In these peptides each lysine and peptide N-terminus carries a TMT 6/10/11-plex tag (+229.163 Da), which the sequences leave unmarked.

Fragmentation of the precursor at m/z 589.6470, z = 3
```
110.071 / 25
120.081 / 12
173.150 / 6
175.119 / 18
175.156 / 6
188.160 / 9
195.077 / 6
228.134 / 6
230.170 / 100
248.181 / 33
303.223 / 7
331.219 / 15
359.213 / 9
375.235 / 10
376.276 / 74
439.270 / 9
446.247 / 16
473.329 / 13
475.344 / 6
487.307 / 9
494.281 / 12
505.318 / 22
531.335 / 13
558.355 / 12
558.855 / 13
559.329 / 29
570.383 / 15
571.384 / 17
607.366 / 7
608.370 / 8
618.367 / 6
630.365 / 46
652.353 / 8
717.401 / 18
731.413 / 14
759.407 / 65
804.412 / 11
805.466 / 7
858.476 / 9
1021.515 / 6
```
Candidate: ESIAEVQEM[Oxidation]EK
Confidence: 0.99
Lower-ranked matches: none in contention
PTMs: oxidation on M9
Molecular formula: C69[13C]8H129N15[15N]2O27S
Calculated mass: 1765.9174 Da
Share of listed intensity explained: 62%
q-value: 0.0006
Neutral mass: 1765.919 Da
Stretches of unproven order: Q7-E8
Assigned peaks: 228.134 = internal VQ, 230.170 = tag ion, 331.219 = a1, 359.213 = b1, 376.276 = y1, 446.247 = b2, 487.307 = y2-H2O, 505.318 = y2, 531.335 = a3, 559.329 = b3, 630.365 = b4, 652.353 = y3, 717.401 = y4-CH4SO, 731.413 = a5, 759.407 = b5, 858.476 = b6

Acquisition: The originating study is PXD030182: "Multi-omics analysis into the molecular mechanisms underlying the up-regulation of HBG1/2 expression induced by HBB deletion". In terms of species, the sample is from Homo sapiens. Sample details: strain: HUDEP2; material: cells; mixed conditions: wild type and HBB knockout. enzyme=trypsin. The peptide ions were fragmented by HCD; the mass spectrometer was LTQ Orbitrap.